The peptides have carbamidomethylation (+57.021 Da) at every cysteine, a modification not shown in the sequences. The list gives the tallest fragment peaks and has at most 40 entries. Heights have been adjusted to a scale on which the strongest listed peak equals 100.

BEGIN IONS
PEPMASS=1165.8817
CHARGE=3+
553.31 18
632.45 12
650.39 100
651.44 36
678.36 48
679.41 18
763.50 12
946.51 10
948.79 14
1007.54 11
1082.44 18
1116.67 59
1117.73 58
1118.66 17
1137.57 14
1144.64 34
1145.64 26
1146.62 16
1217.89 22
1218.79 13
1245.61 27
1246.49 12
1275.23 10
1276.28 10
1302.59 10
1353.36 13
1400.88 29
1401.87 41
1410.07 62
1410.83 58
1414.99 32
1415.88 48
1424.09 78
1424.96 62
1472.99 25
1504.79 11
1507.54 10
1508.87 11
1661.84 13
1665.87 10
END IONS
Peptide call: GPQTVHDASNQSFQQYGNQYT[Formyl]PAGQLPPPPSR [long shot] / [Formyl]-GPQTVHDASNQSFQQYGNQYTPAGQLPPPPSR [long shot]
Measured neutral mass: 3494.623 Da
What each peak is for the leading candidate: 650.39 y6, 1424.09 b26²⁺, 1116.67 y11, 651.44 y6 13C, 553.31 y5, 1137.57 y20²⁺, 763.50 y7, 632.45 y6-H2O, 1007.54 b10, 1302.59 y23²⁺, 1507.54 y27²⁺

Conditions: The sample under study is from Arabidopsis thaliana. Digestion protease: trypsin. Acquisition instrument: LTQ Orbitrap Velos. Fragment tolerance: 0.5 m/z.